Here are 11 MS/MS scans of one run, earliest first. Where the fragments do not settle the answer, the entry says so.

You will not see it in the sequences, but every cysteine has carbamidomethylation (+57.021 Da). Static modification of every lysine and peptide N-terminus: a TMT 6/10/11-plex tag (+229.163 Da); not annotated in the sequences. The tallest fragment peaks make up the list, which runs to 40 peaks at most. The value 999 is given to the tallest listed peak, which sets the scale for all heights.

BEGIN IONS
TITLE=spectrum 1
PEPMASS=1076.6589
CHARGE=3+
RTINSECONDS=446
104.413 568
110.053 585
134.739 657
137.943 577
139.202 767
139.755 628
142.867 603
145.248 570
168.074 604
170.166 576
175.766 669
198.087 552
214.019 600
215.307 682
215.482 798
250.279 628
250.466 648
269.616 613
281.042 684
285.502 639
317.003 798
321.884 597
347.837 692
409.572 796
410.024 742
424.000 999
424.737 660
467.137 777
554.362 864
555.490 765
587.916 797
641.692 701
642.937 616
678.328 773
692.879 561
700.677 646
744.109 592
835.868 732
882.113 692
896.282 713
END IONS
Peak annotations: -
Interpretation: none found

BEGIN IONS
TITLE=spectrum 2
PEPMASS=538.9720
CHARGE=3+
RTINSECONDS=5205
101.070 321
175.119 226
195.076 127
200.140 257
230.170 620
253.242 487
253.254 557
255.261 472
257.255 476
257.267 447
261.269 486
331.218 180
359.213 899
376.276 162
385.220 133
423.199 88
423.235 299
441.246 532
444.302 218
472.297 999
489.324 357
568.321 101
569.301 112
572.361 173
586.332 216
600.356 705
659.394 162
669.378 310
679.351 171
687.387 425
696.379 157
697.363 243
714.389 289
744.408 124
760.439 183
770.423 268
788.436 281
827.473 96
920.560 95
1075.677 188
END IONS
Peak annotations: -
Interpretation: no reliable match

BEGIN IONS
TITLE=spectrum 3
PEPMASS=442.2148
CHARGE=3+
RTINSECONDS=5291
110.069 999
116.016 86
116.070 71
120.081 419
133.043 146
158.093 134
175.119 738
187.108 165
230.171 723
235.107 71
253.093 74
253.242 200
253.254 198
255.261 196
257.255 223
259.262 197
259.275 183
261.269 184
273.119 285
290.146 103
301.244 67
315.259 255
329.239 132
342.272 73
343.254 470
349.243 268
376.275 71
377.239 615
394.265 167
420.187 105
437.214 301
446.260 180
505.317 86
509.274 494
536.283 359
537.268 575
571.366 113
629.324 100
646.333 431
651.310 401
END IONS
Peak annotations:
  120.081 immonium F
  133.043 immonium C(cam)
  158.093 y1-NH3
  175.119 y1
  230.171 cleaved tag
  253.093 int. HD
  273.119 y2-NH3
  290.146 y2
  349.243 a1
  377.239 b1
  420.187 y3-NH3
  437.214 y3
  509.274 a2
  536.283 y4
  537.268 b2
  646.333 a3
  651.310 y5
Interpretation: FCHDVFDR
Assignment confidence: 0.99
Mods: only the fixed ones; Precursor mass error: -0.5 ppm; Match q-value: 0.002

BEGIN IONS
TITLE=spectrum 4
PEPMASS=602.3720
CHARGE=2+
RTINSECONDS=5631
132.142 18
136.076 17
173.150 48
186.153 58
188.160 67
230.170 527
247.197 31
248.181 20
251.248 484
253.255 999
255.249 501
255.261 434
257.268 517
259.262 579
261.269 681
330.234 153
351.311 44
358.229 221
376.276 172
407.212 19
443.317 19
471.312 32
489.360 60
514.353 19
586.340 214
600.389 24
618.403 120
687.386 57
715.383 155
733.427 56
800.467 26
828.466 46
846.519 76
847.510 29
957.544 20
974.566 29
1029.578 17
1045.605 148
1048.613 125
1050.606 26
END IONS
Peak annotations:
  230.170 cleaved tag
  330.234 a2
  358.229 b2
  376.276 y1
  443.317 a3
  471.312 b3
  489.360 y2
  586.340 b4
  600.389 y3-H2O
  618.403 y3
  687.386 a5
  715.383 b5
  733.427 y4
  800.467 a6
  828.466 b6
  846.519 y5
Interpretation: AGLDELK
Assignment confidence: 0.80

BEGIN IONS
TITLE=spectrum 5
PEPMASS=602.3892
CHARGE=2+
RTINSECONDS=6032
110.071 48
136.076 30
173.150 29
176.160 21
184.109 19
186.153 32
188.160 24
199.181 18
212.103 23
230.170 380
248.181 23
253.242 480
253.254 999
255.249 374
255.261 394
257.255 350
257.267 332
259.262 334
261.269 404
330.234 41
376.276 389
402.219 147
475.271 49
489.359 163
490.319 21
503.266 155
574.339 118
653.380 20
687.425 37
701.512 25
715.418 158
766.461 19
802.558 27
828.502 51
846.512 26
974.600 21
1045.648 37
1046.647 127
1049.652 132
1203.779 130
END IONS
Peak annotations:
  230.170 cleaved tag
  376.276 y1
  402.219 b2
  475.271 a3
  489.359 y2
  503.266 b3
  687.425 a5
  701.512 y4
  715.418 b5
  802.558 y5
  828.502 b6
Interpretation: GDTVLLK
Assignment confidence: 0.45

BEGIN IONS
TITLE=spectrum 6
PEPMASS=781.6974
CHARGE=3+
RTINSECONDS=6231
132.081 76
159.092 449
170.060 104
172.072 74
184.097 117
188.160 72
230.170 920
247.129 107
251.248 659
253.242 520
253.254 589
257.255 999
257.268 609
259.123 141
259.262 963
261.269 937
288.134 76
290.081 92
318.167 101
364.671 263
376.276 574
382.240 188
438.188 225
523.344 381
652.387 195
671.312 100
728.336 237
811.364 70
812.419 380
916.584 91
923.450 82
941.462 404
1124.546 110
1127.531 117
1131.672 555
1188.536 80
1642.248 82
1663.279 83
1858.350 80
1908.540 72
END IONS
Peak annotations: -
Interpretation: no peptide assigned

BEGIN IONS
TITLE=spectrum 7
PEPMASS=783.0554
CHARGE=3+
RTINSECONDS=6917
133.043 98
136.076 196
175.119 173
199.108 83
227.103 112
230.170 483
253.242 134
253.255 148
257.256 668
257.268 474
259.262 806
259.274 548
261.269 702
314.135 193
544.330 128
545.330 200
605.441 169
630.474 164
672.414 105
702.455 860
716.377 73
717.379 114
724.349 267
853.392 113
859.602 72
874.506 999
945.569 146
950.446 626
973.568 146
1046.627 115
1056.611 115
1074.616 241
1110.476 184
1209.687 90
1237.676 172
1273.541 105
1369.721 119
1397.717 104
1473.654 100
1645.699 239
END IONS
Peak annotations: -
Interpretation: not identified

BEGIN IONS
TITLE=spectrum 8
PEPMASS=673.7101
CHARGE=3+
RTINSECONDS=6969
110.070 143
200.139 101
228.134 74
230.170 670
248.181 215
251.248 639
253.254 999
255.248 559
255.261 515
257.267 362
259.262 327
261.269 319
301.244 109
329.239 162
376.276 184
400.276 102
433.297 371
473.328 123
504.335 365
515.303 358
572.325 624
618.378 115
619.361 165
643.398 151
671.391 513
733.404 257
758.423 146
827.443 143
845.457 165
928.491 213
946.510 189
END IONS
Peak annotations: -
Interpretation: unassigned

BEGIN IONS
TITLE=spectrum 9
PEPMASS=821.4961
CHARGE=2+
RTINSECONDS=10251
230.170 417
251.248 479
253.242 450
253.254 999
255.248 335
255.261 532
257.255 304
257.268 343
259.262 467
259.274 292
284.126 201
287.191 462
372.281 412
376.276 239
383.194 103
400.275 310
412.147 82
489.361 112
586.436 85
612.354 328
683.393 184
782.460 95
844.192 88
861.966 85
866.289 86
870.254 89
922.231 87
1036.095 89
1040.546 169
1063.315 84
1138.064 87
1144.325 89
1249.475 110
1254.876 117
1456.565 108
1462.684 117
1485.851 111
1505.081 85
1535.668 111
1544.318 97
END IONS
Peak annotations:
  230.170 cleaved tag
  284.126 int. PDA
  287.191 b1
  372.281 a2
  376.276 y1
  383.194 int. PDAV
  400.275 b2
  489.361 y2
  612.354 b4
  683.393 b5
  782.460 b6
  1040.546 b8
Interpretation: GLPDAVEELLK
Assignment confidence: 0.95
Mods: only the fixed ones; Precursor mass error: +1.3 ppm; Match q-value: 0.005

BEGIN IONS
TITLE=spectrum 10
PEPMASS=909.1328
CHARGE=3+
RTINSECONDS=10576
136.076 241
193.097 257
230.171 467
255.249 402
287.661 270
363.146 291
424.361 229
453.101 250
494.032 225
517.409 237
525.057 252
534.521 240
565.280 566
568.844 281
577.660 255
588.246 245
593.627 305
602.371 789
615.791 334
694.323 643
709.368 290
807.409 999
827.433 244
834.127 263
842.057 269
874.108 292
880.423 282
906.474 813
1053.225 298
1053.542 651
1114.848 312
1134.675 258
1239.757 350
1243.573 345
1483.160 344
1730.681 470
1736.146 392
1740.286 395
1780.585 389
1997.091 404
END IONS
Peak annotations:
  136.076 immonium Y
  230.171 cleaved tag
  565.280 b3
  602.371 y3
  694.323 b4
  807.409 b5
  906.474 b6
  1053.542 b7
Interpretation: GYDELVFPPMYDEAGPLPEK
Assignment confidence: 0.90
Mods: only the fixed ones; Precursor mass error: +0.1 ppm; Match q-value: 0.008

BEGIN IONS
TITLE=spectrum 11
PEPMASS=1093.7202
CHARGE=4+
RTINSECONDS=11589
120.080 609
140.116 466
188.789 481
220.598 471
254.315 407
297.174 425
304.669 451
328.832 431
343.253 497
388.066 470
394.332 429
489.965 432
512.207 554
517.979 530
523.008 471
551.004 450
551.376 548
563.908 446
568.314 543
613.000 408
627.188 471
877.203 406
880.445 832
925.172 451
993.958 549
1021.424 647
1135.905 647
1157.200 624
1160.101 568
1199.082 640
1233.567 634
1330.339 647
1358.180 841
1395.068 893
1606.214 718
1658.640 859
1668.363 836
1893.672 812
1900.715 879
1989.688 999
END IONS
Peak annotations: -
Interpretation: none found

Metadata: Organism: Mytilus galloprovincialis. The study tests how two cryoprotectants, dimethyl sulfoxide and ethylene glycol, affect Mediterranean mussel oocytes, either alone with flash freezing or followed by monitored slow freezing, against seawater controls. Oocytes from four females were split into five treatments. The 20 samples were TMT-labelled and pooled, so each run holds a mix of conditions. The sample: material: oocytes; multiplexed conditions: seawater control, DMSO 1.5 M, ethylene glycol 1.5 M, each cryoprotectant with flash freezing or monitored slow freezing; fraction: 4. Enzyme: trypsin. Spectra were acquired on LTQ Orbitrap Elite.